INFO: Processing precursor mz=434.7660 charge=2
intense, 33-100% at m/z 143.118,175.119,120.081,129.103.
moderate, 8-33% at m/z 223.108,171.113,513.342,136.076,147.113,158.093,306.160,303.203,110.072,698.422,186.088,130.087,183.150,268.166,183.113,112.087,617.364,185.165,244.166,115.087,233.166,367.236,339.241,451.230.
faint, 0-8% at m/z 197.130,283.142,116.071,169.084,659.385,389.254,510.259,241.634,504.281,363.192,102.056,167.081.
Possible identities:
* GIANPIGVK	near certain
Mods: none; Theoretical neutral mass: 867.5178 Da; Mass error: -0.4 ppm; Cleavages seen: 4 of 8; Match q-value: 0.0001; Protein: Phospho-2-dehydro-3-deoxyheptonate aldolase (aro-8, P80576); Location: 300-308
Marked peaks: 129.10 y1-H2O, 130.09 y1-NH3, 143.12 a2, 147.11 y1, 171.11 b2, 268.17 internal PIG, 283.14 internal ANP, 303.20 y3, 367.24 internal PIGV, 513.34 y5, 698.42 y7

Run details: The biological material was derived from Neurospora crassa. Protease for the digest: trypsin. Instrument of acquisition: Q Exactive.